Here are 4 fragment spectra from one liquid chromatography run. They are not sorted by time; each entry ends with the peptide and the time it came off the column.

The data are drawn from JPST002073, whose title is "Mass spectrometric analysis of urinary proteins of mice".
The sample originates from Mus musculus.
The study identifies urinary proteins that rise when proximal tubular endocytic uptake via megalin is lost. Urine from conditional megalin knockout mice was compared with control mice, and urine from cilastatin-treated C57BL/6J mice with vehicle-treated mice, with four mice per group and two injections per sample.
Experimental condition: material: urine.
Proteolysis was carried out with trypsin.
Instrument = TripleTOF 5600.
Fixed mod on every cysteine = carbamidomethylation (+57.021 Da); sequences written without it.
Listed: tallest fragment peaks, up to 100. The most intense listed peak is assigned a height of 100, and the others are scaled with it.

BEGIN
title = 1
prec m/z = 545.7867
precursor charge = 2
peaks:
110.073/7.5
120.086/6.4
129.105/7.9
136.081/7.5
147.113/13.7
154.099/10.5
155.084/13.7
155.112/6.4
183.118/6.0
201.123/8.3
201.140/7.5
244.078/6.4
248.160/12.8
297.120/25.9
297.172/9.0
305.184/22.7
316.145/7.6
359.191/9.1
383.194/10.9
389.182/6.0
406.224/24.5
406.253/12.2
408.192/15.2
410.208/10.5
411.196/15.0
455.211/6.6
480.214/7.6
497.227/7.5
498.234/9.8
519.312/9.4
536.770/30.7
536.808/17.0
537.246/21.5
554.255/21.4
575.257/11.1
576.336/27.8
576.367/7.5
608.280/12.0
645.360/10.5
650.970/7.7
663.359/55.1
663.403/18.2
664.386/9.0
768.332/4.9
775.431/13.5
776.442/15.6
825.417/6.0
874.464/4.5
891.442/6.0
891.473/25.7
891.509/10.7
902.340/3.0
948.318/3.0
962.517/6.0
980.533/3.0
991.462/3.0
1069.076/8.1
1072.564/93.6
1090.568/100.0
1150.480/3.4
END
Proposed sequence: QADLSGITGTK, 0.99
Ions assigned:
147.113 y1
248.160 y2
297.120 b3-18
305.184 y3
359.191 int. SGIT
406.224 y4
410.208 b4-18
497.227 b5-18
519.312 y5
554.255 b6-18
576.336 y6
645.360 y7-18
663.359 y7
776.442 y8
825.417 b9-18
874.464 y9-17
891.473 y9
962.517 y10
1090.568 precursor
RT: 26.5 min

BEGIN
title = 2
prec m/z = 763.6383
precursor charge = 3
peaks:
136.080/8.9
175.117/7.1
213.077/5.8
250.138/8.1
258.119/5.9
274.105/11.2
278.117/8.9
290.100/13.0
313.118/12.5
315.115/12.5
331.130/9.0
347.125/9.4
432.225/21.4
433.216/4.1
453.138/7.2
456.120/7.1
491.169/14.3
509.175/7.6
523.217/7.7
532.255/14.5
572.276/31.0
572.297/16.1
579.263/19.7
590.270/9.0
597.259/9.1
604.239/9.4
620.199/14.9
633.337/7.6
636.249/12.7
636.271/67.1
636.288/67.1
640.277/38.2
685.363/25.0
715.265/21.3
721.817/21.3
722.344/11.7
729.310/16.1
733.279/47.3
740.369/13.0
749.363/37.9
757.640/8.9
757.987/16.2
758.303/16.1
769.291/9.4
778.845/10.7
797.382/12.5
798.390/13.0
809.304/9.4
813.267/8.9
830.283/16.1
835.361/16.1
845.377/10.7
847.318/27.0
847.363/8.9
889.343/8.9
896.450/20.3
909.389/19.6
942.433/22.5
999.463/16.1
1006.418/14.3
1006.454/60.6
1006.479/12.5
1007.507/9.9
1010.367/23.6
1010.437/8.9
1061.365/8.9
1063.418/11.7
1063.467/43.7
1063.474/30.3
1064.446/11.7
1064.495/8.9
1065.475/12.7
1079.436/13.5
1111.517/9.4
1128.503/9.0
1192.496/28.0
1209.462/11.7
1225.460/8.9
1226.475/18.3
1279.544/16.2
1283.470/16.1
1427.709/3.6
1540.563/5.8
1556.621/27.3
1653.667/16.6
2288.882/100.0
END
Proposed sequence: EDSCQLNYSEGPCLGM[+15.9949]QER, 0.99
Ions assigned:
175.117 y1
274.105 int. SEG
315.115 int. GPC
432.225 y3
572.276 y5-64
579.263 y4
620.199 b5
636.271 y5
640.277 y11^2
685.363 y6-64
715.265 b6-18
721.817 y12^2
733.279 b6
749.363 y6
757.640 precursor-18^3
830.283 b7-17
835.361 y14^2
847.318 b7
909.389 y7
999.463 y9-64
1006.454 y8
1063.467 y9
1192.496 y10
1226.475 b10
1279.544 y11
1283.470 b11
1540.563 b13
1556.621 y13
1653.667 b14
RT: 30.2 min

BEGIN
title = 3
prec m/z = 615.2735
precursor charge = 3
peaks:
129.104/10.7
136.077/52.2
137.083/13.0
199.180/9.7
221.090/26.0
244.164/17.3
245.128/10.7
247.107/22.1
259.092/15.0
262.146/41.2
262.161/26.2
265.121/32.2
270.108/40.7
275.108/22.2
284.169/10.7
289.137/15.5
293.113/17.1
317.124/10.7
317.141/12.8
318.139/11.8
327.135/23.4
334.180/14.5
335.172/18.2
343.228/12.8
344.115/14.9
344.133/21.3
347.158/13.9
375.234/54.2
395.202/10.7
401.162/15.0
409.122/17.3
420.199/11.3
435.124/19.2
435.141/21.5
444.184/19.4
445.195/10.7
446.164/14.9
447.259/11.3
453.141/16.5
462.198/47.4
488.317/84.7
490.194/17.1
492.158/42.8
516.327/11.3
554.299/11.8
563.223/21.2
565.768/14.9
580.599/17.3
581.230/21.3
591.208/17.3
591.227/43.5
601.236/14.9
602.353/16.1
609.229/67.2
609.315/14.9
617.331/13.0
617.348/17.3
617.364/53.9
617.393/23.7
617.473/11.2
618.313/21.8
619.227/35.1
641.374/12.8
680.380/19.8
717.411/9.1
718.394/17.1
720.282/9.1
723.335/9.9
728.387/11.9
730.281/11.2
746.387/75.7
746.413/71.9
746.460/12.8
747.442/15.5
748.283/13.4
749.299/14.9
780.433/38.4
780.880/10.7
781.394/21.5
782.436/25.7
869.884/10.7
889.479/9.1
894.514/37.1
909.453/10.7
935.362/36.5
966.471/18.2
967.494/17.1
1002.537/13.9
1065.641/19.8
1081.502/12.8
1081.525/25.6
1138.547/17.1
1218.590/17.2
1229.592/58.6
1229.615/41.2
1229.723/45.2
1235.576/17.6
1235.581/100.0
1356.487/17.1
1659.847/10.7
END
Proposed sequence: EYCGVPGDGYEELIRS, 0.99
Ions assigned:
136.077 immonium Y
245.128 y2-17
262.146 y2
265.121 a2
270.108 int. PGD
293.113 b2
317.124 int. CGV
375.234 y3
435.141 b3-18
453.141 b3
488.317 y4
490.194 int. PGDGY
492.158 b4-18
591.227 b5-18
609.229 b5
617.364 y5
728.387 y6-18
746.413 y6
869.884 b15^2
909.453 y7
935.362 b9
966.471 y8
1081.525 y9
1138.547 y10
1235.581 y11
1356.487 b12
RT: 36.3 min

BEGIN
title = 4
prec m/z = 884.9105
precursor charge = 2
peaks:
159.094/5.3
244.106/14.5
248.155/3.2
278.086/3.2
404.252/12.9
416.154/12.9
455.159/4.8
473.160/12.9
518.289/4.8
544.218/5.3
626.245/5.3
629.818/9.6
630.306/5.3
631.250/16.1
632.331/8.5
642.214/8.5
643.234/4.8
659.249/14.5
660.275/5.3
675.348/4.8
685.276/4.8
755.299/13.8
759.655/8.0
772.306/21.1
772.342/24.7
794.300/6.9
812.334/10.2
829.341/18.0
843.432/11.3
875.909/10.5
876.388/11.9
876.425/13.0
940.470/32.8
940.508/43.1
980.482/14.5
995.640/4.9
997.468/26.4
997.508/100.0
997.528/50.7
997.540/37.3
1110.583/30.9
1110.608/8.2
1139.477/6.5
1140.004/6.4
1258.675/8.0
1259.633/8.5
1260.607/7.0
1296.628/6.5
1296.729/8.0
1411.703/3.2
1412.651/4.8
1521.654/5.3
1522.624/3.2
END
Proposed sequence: DQNDWIGPPNNNGVTK, 0.99
Ions assigned:
159.094 immonium W
248.155 y2
404.252 y4
416.154 int. NDW
455.159 b4-18
473.160 b4
518.289 y5
632.331 y6
642.214 b5-17
659.249 b5
755.299 b6-17
772.306 b6
812.334 b7-17
829.341 b7
843.432 y8
875.909 precursor-18^2
876.388 precursor-17^2
940.470 y9
980.482 y10-17
997.508 y10
1110.583 y11
1411.703 y13
1521.654 b14
RT: 31.2 min